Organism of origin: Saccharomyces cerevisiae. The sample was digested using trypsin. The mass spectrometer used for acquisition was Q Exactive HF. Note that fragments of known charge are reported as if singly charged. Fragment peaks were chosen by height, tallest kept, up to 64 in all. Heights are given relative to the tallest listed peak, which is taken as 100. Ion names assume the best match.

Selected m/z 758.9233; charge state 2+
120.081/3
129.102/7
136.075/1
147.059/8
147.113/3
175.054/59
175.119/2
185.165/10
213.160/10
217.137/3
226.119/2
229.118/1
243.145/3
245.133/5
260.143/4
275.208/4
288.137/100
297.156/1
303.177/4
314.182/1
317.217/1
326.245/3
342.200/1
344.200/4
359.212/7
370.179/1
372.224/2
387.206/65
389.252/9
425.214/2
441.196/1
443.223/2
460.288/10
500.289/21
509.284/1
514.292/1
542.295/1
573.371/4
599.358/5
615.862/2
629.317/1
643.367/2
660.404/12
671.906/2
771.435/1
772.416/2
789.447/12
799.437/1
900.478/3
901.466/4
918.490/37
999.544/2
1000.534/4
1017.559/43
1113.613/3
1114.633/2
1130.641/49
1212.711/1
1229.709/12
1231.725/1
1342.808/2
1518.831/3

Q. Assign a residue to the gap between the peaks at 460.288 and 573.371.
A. Gap: 113.083 | Match: leucine or isoleucine (L/I) | Residue mass: 113.084

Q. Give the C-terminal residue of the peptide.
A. Lysine, written K.

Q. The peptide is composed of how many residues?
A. Residue count: 13.

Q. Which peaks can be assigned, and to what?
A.
147.113,y1
275.208,y2
389.252,y3
460.288,y4
573.371,y5
660.404,y6
789.447,y7
918.490,y8
1017.559,y9
509.284,y9(2+)
1130.641,y10
1229.709,y11
671.906,y12(2+)
175.054,b1
288.137,b2
387.206,b3
500.289,b4
599.358,b5
129.102,y1-H2O
372.224,y3-NH3
771.435,y7-H2O
772.416,y7-NH3
900.478,y8-H2O
901.466,y8-NH3
999.544,y9-H2O
1000.534,y9-NH3
1113.613,y10-NH3
147.059,a1
260.143,a2
359.212,a3
185.165,LV-CO internal
213.160,LV internal
229.118,VE internal
243.145,NK internal
314.182,ANK internal
326.245,LVL internal
342.200,LVE internal

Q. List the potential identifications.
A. (+43.01)-MLVLVEESLANKK
Assignment confidence: 90%
Also possible: none

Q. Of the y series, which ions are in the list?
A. y1, y2, y3, y4, y5, y6, y7, y8, y9, y10, y11 and y12.

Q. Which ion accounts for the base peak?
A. For m/z 288.137, the assignment is b2: the first 2 residues (ML), charge 1+.

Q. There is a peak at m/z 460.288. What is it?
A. m/z: 460.288 | Ion: y4 | Description: the last 4 residues (ANKK), charge 1+